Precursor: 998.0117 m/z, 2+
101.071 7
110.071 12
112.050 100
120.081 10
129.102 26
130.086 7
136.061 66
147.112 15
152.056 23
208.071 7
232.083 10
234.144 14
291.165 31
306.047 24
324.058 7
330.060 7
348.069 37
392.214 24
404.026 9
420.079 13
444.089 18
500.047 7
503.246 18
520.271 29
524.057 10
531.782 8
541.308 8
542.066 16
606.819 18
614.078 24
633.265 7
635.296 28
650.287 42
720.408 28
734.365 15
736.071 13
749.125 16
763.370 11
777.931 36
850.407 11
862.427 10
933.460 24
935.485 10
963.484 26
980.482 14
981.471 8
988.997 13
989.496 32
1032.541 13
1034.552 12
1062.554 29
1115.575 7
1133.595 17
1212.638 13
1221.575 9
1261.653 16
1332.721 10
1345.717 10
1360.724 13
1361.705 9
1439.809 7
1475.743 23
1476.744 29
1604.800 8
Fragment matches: {"y1+ +K": 147.112, "y2+ +S": 234.144, "y3+ +G": 291.165, "y4+ +T": 392.214, "y5+ +Q": 520.271, "y6+ +D": 635.296, "y7+ +V": 734.365, "y8+ +Q": 862.427, "y9+ +A": 933.460, "y10+ +V": 1032.541, "y13+ +ISI": 1345.717, "b5+": 650.287, "b6+ +I": 763.370, "b7+ +S": 850.407, "b8+ +I": 963.484, "b9+ +V": 1062.554, "b9++": 531.782, "b10+ +A": 1133.595, "b11+ +Q": 1261.653, "b12+ +V": 1360.724, "b13+ +D": 1475.743, "y1-H2O+": 129.102, "y1-NH3+": 130.086, "y5-NH3+": 503.246, "b5-NH3+": 633.265, "b10-H2O+": 1115.575, "a12+": 1332.721, "prec-H2O++": 988.997, "prec-NH3++": 989.496, "Q immonium": 101.071, "b13+ isotope": 1476.744}
Rank 1: RQSYDISIVAQVDQTGSK
Probability: 0.99
Theoretical neutral mass: 1994.0069 Da
Error: +1.0 ppm
Explained intensity: 48%
Bond coverage: 13 of 17
Neutral mass: 1994.009 Da
Residues whose order the peaks leave open: R1-D5

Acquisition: The material is from Homo sapiens. Acquired with HCD fragmentation.